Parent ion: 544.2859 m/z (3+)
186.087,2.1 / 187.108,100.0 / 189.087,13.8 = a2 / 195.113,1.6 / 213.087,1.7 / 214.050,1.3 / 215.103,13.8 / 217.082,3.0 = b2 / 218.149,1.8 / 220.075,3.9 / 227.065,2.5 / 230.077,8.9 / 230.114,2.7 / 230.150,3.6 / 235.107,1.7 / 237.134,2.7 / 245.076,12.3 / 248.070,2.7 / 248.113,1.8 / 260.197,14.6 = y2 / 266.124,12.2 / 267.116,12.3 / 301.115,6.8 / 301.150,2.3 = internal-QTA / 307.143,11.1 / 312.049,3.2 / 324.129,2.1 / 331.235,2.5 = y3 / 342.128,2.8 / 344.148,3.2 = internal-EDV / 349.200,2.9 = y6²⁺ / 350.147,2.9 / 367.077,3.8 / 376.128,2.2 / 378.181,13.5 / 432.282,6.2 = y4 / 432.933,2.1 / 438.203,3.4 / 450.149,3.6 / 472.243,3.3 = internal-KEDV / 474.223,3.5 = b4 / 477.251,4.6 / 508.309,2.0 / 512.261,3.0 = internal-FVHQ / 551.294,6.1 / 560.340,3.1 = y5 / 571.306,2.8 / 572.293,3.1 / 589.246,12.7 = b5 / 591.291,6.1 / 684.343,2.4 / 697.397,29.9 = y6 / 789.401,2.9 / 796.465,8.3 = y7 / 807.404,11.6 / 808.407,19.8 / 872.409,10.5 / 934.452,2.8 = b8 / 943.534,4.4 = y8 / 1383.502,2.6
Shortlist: {"DTKEDVFVHQTAIK": 0.99}
Mods: none
Calculated monoisotopic mass: 1629.8362 Da
Error: -0.2 ppm
Intensity explained: 27%
Neutral mass: 1629.836 Da
Termini: one end was not made by the enzyme

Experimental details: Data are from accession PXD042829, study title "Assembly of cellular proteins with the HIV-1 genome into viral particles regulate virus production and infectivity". Species: Homo sapiens. Conditions of this sample: strain: SupT1; material: virion RNA interactome capture eluate (oligo(dT) capture of purified viral particles). Proteolysis: trypsin. The data come from Q Exactive. Where isotope peaks gave a fragment's charge, it was converted to its singly charged m/z.